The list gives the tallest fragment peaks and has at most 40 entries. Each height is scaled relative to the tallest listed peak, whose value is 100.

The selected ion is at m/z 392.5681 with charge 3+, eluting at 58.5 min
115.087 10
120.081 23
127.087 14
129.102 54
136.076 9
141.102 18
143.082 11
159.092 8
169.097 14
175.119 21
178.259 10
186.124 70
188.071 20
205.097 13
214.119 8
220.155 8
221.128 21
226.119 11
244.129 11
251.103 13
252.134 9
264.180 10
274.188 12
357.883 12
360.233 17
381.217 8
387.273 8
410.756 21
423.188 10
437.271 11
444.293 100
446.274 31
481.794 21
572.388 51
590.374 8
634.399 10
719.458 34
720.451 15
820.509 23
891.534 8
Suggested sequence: NVAATFKGIVR, probability 99%
Monoisotopic mass: 1174.6822 Da; Precursor mass error: +0.2 ppm; Bonds covered: 9 of 10; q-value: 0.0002; Taxon: Homo sapiens; Observed mass: 1174.682 Da
Fragment ions:
115.087 10 int AA-28
120.081 23 F immonium
127.087 14 n/a
129.102 54 n/a
136.076 9 n/a
141.102 18 n/a
143.082 11 int AA
159.092 8 n/a
169.097 14 n/a
175.119 21 y1
178.259 10 n/a
186.124 70 a2
188.071 20 n/a
205.097 13 n/a
214.119 8 b2
220.155 8 n/a
221.128 21 n/a
226.119 11 int AAT-18
244.129 11 int AAT
251.103 13 n/a
252.134 9 n/a
264.180 10 n/a
274.188 12 y2
357.883 12 n/a
360.233 17 y6^2
381.217 8 n/a
387.273 8 y3
410.756 21 y7^2
423.188 10 n/a
437.271 11 y8-18^2
444.293 100 y4
446.274 31 y8^2
481.794 21 y9^2
572.388 51 y5
590.374 8 n/a
634.399 10 n/a
719.458 34 y6
720.451 15 n/a
820.509 23 y7
891.534 8 n/a

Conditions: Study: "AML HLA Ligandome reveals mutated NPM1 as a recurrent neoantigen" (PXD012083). Material from Homo sapiens was analysed. Conditions of this sample: clinical group: acute myeloid leukemia; extract: HLA-bound peptides (immunoprecipitation). The peptides were analyzed without enzymatic digestion. Peptides were fragmented with HCD.